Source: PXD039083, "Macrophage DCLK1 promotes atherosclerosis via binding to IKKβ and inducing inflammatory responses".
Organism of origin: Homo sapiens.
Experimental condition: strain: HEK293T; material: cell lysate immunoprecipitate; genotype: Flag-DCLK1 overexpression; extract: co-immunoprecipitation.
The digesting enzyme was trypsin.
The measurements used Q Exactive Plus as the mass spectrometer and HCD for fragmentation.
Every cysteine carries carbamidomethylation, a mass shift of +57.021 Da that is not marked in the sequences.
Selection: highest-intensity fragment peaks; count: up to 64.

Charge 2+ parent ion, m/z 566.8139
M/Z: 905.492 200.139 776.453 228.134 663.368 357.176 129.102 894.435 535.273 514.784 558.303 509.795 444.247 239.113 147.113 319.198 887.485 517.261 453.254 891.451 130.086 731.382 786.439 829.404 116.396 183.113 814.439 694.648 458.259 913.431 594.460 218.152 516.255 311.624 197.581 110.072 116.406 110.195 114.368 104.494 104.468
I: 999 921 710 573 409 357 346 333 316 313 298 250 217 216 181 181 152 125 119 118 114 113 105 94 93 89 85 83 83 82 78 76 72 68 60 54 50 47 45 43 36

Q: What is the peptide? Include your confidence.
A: NLEIKTDTAK 99%

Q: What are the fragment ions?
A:
147.113: y1+
218.152: y2+
319.198: y3+
535.273: y5+
663.368: y6+
776.453: y7+
905.492: y8+
453.254: y8++
509.795: y9++
228.134: b2+
357.176: b3+
814.439: b7+
129.102: y1-H2O+
130.086: y1-NH3+
517.261: y5-H2O+
887.485: y8-H2O+
444.247: y8-H2O++
200.139: a2+
786.439: a7+
558.303: prec-NH3++
458.259: int IKTD

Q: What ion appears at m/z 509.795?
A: m/z 509.795 is y9++: the last 9 residues (LEIKTDTAK), charge 2+.

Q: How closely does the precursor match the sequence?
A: We calculate m/z 566.8141, so the error is -0.3 ppm.

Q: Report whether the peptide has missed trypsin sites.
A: 1 missed, following K5.

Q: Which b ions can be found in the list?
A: b2, b3 and b7.